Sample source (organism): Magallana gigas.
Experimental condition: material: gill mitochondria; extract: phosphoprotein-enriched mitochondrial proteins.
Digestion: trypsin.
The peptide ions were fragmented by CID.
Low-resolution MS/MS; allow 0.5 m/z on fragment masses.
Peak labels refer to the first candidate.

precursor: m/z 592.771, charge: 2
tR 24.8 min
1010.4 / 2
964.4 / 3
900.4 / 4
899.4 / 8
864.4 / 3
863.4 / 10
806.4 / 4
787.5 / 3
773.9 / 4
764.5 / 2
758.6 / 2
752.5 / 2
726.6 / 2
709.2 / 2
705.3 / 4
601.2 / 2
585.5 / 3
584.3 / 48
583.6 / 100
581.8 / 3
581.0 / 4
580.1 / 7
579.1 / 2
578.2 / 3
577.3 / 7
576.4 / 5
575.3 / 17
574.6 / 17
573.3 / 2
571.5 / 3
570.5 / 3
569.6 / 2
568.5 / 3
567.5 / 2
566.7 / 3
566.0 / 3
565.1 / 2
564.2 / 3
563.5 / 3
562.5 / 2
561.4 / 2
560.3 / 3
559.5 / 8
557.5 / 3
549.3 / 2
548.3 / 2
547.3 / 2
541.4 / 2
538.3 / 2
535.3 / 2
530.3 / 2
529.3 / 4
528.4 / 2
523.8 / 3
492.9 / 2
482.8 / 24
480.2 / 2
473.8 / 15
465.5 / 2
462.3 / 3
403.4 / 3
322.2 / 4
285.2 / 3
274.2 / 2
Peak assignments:
* 274.2 = y2 +VR
* 403.4 = y3 +E
* 577.3 = y4 +C[+71.0371]
* 705.3 = y5 +Q
* 806.4 = y6 +T
* 863.4 = y7 +G
* 964.4 = y8 +T
* 482.8 = y8^2
* 564.2 = y9^2 +Y
* 322.2 = b3 +GYT
* 480.2 = b5 +GT
* 1010.4 = b9
* 473.8 = y8-H2O^2
* 583.6 = prec-H2O^2
* 578.2 = y4 13C
* 864.4 = y7 13C
Peptide: GYTGTQC[+71.0371]EVR (75%)
Observed mass: 1183.527 Da